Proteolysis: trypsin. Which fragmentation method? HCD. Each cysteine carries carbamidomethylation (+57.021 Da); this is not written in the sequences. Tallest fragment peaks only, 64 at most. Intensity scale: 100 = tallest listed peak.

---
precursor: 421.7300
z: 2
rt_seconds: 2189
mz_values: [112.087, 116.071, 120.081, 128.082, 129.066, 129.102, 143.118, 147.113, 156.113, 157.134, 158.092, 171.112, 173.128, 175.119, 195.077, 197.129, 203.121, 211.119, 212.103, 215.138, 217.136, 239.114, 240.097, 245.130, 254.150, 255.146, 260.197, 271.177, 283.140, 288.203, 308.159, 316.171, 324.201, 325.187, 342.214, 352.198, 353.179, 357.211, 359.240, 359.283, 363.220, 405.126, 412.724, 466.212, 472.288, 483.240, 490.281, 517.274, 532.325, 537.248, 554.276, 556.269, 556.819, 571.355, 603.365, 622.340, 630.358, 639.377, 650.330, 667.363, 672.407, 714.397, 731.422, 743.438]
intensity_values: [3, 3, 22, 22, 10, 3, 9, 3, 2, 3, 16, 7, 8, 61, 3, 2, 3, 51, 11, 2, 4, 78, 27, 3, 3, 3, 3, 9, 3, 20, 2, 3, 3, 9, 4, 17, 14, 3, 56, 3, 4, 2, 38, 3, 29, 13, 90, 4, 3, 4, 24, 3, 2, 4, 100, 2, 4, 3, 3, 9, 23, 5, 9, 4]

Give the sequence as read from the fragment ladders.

Precursor m/z 421.7300 at 2+ works out to 841.445 Da neutral mass.

y fragments, read from the C-terminus, starting with one water and one proton (19.018):
y1 175.119: +156.101 = R
y2 288.203: +113.084 = L/I
y3 359.240: +71.037 = A
y4 490.281: +131.041 = M
y5 603.365: +113.084 = L/I
y6 731.422: +128.057 = Q
Last y -> MH+ (whole peptide): 111.03 = unidentified residues

b ions: N-terminus first, starting mass one proton (1.007):
b ion 240.097: +239.090 = unidentified residues
b ion 353.179: +113.082 = L/I

The steps fix {111.03}QLMALR, where a mass stands for residues that they leave open. Leu and Ile weigh the same, so both are written L.

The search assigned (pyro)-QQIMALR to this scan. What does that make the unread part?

(pyro)-Q weighs 111.032, for the gap of 111.03.
Peptide mass: 841.448 Da (calculated).

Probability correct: 0.99
Assigned peaks: y1 175.12, y2 288.20, y3 359.24, y4 490.28, y5 603.37, y6 731.42, b2 240.10, b3 353.18, y1-NH3 158.09, y2-NH3 271.18, y3-NH3 342.21, y6-NH3 714.40, b4-H2O 466.21, b5-H2O 537.25, b6-H2O 650.33, a2 212.10, a3 325.19, precursor-H2O++ 412.72, IM-CO internal 217.14, IM internal 245.13, IMA internal 316.17, imm. R-NH3 112.09